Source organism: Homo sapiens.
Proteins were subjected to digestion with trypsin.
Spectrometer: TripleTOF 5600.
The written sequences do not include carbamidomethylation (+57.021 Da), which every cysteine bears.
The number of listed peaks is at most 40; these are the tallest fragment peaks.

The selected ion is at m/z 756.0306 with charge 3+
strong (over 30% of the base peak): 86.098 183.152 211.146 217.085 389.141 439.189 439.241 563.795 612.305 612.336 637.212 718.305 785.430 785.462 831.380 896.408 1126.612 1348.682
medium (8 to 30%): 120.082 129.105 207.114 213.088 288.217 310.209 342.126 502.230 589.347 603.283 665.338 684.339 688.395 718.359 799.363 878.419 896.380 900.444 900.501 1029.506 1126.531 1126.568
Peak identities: {"86.098": "immonium L/I", "217.085": "b2+", "502.230": "LCLD internal", "563.795": "y10++", "603.283": "b5+", "688.395": "y6+", "718.305": "b6+", "718.359": "y13++", "785.462": "y7+", "831.380": "b7+", "1029.506": "y9+", "1126.568": "y10+"}
ID: SELCLDLPDPPEDPVALETR (prob. 90%)
Chemical formula: C97H156N24O36S
Calculated monoisotopic mass: 2265.0835 Da
Mass error: -6.0 ppm
Explained intensity: 29%
Protein: KN motif and ankyrin repeat domain-containing protein 2 (KANK2, Q63ZY3)
Position in protein: 246-265
Organism: Homo sapiens
Observed mass: 2265.070 Da